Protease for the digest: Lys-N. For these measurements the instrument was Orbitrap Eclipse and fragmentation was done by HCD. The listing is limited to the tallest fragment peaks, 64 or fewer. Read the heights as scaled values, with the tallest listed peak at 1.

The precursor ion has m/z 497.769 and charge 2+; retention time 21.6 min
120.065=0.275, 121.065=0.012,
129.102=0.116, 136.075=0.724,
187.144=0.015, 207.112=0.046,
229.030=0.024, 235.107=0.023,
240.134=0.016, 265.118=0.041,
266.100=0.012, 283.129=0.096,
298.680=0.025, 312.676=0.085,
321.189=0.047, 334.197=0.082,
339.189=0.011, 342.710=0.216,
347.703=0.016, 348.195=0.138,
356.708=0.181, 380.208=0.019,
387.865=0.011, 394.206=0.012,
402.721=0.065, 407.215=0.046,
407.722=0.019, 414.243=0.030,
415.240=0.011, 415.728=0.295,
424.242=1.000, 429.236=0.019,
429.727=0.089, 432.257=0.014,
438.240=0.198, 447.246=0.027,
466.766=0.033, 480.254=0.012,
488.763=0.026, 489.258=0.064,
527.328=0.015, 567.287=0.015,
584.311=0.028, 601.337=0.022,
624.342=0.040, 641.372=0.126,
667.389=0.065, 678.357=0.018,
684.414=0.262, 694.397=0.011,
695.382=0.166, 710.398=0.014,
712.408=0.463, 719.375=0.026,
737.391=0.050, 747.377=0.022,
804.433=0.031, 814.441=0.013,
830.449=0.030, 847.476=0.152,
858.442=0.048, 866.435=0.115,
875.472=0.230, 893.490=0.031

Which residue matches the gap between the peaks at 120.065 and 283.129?
The gap amounts to 163.064; the matching residue is tyrosine (Y) at residue mass 163.063.

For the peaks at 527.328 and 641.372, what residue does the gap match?
The gap comes to 114.044. The residue that fits is asparagine (N), residue mass 114.043.

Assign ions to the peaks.
y1 = 120.065, Imm-Y = 136.075, internal AY-CO = 207.112, internal AY = 235.107, b2-H2O = 240.134, y2-H2O = 265.118, y2 = 283.129, b5-NH3++ = 312.676, b5++ = 321.189, b6-H2O++ = 347.703, b6-NH3++ = 348.195, b6++ = 356.708, b3 = 414.243, b7-H2O++ = 429.236, b7-NH3++ = 429.727, b7++ = 438.240, precursor-H2O++ = 488.763, precursor-NH3++ = 489.258, b4 = 527.328, b5-NH3 = 624.342, b5 = 641.372, a6 = 684.414, b6-H2O = 694.397, b6-NH3 = 695.382, b6 = 712.408, y6-H2O = 719.375, y6 = 737.391, a7 = 847.476, b7-NH3 = 858.442, y7 = 866.435, b7 = 875.472

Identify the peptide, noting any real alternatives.
KERLNAYT (99%)

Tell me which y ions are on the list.
y1, y2, y6 and y7.

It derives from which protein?
Neuronal membrane glycoprotein M6-a (GPM6A, P51674), residues 271 to 278.

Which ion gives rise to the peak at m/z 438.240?
The peak at m/z 438.240 is assigned to b7++, which represents the first 7 residues (KERLNAY), charge 2+.